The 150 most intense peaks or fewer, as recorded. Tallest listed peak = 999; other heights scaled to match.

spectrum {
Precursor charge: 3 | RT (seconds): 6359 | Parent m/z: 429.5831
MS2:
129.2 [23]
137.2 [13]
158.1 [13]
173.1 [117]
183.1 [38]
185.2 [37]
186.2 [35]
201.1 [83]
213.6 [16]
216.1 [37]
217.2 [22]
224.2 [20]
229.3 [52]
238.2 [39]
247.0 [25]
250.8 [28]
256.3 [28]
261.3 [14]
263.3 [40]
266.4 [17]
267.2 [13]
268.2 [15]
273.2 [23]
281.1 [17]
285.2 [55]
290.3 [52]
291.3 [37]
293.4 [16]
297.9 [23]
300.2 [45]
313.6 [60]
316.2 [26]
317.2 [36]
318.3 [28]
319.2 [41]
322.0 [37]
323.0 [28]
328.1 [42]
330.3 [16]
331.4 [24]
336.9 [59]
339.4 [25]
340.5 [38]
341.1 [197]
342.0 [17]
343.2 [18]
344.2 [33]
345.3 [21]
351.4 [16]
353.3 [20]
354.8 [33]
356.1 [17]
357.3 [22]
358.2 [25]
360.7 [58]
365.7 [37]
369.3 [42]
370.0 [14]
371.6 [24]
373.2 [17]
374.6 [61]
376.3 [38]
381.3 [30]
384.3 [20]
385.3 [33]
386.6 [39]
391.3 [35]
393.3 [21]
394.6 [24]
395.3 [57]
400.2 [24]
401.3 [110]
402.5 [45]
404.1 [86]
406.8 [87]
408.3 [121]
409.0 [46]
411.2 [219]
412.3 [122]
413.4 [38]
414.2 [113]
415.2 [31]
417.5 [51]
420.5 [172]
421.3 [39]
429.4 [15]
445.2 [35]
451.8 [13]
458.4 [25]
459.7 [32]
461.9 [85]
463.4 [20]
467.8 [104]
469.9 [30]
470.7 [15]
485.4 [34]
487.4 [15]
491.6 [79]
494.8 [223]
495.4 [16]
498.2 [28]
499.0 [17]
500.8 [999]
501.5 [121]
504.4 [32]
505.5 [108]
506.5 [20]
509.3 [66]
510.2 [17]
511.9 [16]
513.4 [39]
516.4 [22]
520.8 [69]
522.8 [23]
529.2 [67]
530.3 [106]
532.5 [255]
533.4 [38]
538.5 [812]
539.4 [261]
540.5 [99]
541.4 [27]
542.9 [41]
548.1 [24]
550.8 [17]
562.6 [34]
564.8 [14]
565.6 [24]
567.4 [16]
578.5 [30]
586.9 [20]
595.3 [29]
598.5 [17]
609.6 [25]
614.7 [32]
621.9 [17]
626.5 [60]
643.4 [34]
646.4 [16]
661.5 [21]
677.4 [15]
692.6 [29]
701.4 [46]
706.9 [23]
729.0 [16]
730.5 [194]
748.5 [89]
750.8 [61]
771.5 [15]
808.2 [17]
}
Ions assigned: a2 201.1 | y2 256.3 | b3 300.2 | y3 369.3 | y4-H2O 408.3 | y9++ 494.8 | b5 498.2 | b7 748.5
Putative peptide: LDAVVYSLGLAR[Label:13C(6)15N(4)]
Certainty: 99%
Modifications: a heavy SILAC label on R12
Precursor error: +0.4 ppm
Backbone bonds with an ion: 5 of 11
From protein: Small ribosomal subunit protein uS4 (rpsD, A6QHQ3)
Organism: Staphylococcus aureus
Observed mass: 1285.727 Da

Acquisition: The specimen is from Staphylococcus aureus subsp. aureus str. Newman. Proteolysis: trypsin. The peptide ions were fragmented by CID. Low-resolution MS/MS; allow 0.5 m/z on fragment masses.